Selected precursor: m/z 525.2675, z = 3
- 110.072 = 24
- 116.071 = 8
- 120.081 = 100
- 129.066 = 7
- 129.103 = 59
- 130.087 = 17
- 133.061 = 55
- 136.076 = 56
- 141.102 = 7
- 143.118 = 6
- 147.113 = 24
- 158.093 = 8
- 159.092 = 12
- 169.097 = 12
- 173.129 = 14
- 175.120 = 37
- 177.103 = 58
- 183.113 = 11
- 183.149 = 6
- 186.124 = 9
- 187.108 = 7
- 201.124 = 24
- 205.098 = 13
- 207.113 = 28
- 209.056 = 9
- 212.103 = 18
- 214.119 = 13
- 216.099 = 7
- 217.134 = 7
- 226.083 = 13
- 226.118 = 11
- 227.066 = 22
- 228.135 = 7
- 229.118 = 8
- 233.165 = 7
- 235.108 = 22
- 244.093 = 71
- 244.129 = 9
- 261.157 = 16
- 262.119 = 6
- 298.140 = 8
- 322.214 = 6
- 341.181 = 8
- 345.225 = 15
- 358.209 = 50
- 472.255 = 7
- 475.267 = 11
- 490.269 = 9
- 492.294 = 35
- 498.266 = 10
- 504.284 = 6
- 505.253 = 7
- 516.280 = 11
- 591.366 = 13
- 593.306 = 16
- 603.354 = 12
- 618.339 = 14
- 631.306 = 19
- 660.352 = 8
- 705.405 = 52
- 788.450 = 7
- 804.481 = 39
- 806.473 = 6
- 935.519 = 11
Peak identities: y1 +K (147.113), y6 (660.352), y7 +K (788.450), y8 +F (935.519), b2 +GF (205.098), y1-H2O (129.103), y1-NH3 (130.087), a2 (177.103), internal-FKDV (490.269), immonium F (120.081), immonium Y (136.076)
Candidates, best first:
1. GFAYAEFKDVEGLK, 0.90
Chemical formula: C74H108N16O22; Theoretical neutral mass: 1572.7824 Da; Intensity explained: 29%; Backbone bonds with an ion: 5 of 13; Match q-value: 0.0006; Observed mass: 1572.781 Da

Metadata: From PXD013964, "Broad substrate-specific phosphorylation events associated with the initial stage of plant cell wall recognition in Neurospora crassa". Source species: Neurospora crassa. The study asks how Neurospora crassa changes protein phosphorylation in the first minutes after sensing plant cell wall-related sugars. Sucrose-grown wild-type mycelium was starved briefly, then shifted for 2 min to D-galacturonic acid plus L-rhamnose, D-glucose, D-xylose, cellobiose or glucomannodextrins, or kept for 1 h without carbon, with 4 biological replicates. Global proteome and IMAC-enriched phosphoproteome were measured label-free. Sample details: strain: FGSC 2489; genotype: wild type; medium: Vogel's salts, pre-grown on 2% sucrose; treatment: D-galacturonic acid + L-rhamnose; dose: 1 mM each; time: 2 minute. The proteins underwent trypsin digestion. MS instrument: Q Exactive.